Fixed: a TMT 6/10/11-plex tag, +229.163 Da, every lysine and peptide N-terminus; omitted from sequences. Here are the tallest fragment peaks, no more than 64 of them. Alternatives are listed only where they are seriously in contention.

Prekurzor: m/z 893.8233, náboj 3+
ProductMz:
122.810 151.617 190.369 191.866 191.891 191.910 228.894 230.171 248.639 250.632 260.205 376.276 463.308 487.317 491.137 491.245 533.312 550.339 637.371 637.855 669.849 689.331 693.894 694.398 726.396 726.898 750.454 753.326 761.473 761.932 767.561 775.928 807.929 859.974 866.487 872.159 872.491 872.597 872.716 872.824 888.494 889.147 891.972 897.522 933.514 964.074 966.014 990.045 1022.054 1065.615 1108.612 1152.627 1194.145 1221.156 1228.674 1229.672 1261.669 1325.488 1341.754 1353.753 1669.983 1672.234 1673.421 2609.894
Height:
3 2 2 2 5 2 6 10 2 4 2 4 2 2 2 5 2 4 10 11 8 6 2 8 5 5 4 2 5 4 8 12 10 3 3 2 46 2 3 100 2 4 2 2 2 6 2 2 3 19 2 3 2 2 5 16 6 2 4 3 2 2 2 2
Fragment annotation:
| m/z | ion |
|---|---|
| 872.824 | parent-CH4SO+++ M+1 |
| 872.491 | parent-CH4SO+++ |
| 1065.615 | y8 |
| 230.171 | tag ion |
| 637.371 | y4 |
| 807.929 | b10++ |
| 669.849 | b8++ |
| 964.074 | y13++ |
| 689.331 | b5-CH4SO |
| 1228.674 | y9 |
| 726.898 | b9++ M+1 |
| 726.396 | b9++ |
| 750.454 | y5 |
| 376.276 | y1 |
| 550.339 | y3 |
| 1341.754 | y10 |
| 1022.054 | b14++ |
| 463.308 | y2 |
| 753.326 | b5 |
| 533.312 | y8++ |
| 1108.612 | y16++ |
| 897.522 | y6 |
| 891.972 | b12++ |
Rank 1: M(ox)SSSDLKDIYPAFLSSSK
P(correct): 0.99
Calculated monoisotopic mass: 2678.4446 Da | Intensity explained: 62% | Bond coverage: 11 of 17 | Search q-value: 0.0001 | From protein: ABC transporter substrate-binding protein (CYJ91_04450, A0A0E3CQZ4) | Precursor neutral mass: 2678.448 Da

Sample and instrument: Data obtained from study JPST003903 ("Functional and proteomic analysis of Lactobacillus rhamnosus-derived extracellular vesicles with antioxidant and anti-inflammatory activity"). The material is from Lacticaseibacillus rhamnosus. Sample details: strain: BS-Pro-8 (KCTC 15876BP); material: bacterial vesicles (extracellular vesicles and cell-derived vesicles, pooled); method: TMT 6-plex, nano-LC C18, Orbitrap Exploris 480; tmt channels: extracellular vesicles and cell-derived vesicles. Digestion: trypsin. The fragmentation method was HCD.